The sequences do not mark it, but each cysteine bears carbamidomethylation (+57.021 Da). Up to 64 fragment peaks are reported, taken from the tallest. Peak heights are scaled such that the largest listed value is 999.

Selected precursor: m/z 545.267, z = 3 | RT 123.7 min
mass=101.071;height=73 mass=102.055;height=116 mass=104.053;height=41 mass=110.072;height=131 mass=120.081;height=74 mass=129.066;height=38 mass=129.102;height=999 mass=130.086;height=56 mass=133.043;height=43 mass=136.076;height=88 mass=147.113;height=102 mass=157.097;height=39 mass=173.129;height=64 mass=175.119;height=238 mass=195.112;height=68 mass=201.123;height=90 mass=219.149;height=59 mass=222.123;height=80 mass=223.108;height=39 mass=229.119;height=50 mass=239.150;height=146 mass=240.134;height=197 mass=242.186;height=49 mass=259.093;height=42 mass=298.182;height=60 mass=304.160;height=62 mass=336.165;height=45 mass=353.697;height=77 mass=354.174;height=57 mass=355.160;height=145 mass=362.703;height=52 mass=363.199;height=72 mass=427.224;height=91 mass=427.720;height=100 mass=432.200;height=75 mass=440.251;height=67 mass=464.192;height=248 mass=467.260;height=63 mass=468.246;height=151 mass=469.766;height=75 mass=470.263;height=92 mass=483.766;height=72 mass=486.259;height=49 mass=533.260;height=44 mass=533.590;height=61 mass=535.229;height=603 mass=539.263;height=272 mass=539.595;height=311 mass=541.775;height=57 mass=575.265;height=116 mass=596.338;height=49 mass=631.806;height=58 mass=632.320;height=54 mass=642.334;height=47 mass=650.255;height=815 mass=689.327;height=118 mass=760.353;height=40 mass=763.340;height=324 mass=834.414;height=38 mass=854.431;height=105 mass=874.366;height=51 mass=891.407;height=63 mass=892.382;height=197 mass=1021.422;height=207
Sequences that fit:
- QKDLKEELDACER - 0.99
Formula: C66H112N20O26S
Calculated monoisotopic mass: 1632.7777 Da
Matched intensity: 67%
Bond coverage: 10 of 12
Residues whose order the peaks leave open: Q1-D3
Annotated peaks: a1+ 101.071, imm E 102.055, b2-H2O++ 120.081, imm C(cam) 133.043, y1+ 175.119, internal-DL-CO 201.123, internal-DL 229.119, b2-H2O+ 239.150, b2-NH3+ 240.134, internal-LK 242.186, internal-EE 259.093, b5-H2O++ 298.182, y2+ 304.160, b3-H2O+ 354.174, b3-NH3+ 355.160, b6-H2O++ 362.703, b6-NH3++ 363.199, b7-H2O++ 427.224, b7-NH3++ 427.720, y3+ 464.192, b4-H2O+ 467.260, b4-NH3+ 468.246, b8-H2O++ 483.766, internal-DLKE 486.259, y4+ 535.229, precursor-H2O+++ 539.263, precursor-NH3+++ 539.595, b9-NH3++ 541.775, y9++ 575.265, b5-NH3+ 596.338, y10++ 631.806, y5+ 650.255, y6+ 763.340, b7-NH3+ 854.431, y7-H2O+ 874.366, y7+ 892.382, y8+ 1021.422

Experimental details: Sample origin: Homo sapiens. Experimental condition: material: ejaculated spermatozoa. The enzyme used for digestion was trypsin. How were the ions fragmented? By HCD.